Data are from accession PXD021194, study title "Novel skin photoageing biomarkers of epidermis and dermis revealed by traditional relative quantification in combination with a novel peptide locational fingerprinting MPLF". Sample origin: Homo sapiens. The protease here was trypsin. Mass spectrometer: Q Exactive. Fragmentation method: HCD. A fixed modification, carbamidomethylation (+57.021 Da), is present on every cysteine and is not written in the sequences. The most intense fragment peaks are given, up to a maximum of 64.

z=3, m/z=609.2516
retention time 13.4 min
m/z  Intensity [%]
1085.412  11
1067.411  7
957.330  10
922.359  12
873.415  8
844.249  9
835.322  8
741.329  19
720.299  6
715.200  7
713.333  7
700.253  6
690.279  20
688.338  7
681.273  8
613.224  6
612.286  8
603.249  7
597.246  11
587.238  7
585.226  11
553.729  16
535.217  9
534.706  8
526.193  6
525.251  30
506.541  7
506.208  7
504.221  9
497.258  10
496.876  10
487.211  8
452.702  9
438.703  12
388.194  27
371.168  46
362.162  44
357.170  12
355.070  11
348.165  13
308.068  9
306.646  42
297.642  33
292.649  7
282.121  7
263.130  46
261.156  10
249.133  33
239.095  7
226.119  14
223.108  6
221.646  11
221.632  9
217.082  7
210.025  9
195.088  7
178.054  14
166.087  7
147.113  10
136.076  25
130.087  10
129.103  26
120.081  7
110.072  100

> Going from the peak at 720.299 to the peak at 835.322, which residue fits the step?
The residue mass of aspartate (D) is 115.027, which matches the gap of 115.023.

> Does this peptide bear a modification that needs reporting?
No modification to report.

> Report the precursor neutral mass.
1824.733 Da, the result of (m/z minus 1.00728) times 3.

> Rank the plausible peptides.
1. RSSGHSEYSDSEGHSGF (99%)

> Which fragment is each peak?
ion	m/z
y1	166.087
y2	223.108
y5	504.221
y7	720.299
y8	835.322
y9	922.359
y10	1085.412
b4	388.194
b5	525.251
b5++	263.130
b6	612.286
b6++	306.646
b7	741.329
b7++	371.168
b8++	452.702
b10++	553.729
b11++	597.246
b13++	690.279
y10-H2O	1067.411
b6-H2O++	297.642
b7-H2O++	362.162
b9-H2O++	487.211
b13-H2O++	681.273
a5	497.258
a7	713.333
precursor-H2O+++	603.249
GH internal	195.088
SE internal	217.082
SGH internal	282.121
imm(H)	110.072
imm(F)	120.081
imm(Y)	136.076